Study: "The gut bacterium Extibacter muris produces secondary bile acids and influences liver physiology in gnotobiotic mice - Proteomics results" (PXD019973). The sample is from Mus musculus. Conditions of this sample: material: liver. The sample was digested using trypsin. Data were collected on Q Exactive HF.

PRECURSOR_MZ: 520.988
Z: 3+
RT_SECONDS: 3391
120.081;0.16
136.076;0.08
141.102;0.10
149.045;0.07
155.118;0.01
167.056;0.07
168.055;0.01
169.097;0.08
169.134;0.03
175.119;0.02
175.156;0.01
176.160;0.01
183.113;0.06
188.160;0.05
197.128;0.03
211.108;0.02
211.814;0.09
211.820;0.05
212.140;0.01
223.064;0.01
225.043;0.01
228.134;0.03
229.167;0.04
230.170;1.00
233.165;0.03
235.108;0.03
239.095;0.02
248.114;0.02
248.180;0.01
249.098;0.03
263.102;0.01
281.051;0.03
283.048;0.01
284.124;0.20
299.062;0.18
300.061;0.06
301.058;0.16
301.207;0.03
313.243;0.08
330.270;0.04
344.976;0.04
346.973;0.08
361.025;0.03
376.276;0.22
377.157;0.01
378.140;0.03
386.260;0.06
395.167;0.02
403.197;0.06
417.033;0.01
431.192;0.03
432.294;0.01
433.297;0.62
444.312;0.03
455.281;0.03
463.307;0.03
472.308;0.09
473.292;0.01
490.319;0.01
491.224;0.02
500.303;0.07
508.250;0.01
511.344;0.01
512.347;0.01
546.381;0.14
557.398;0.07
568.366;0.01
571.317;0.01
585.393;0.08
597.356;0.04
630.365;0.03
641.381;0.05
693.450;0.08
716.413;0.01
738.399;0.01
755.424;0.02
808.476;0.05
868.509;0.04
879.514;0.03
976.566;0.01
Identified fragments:
376.276 → y1
433.297 → y2
546.381 → y3
693.450 → y4
808.476 → y5
879.514 → y6
976.566 → y7
228.134 → b2
585.393 → b3
868.509 → b6
211.108 → b2-17
568.366 → b3-17
557.398 → a3
284.124 → int(PAD)
431.192 → int(PADF)
641.381 → int(K(tmt)PAD)
120.081 → Imm-F
230.170 → whole tag
Putative IDs:
1) LNK(tmt)PADFIGK(tmt) | very strong, 99%
Modifications: a TMT 6/10/11-plex tag on K3 and a TMT 6/10/11-plex tag on K10; Theoretical neutral mass: 1559.9441 Da; Share of listed intensity explained: 54%; Bonds covered: 8 of 9; Protein's organism: Mus musculus; Precursor neutral mass: 1559.942 Da; Stretches of unproven order: L1-N2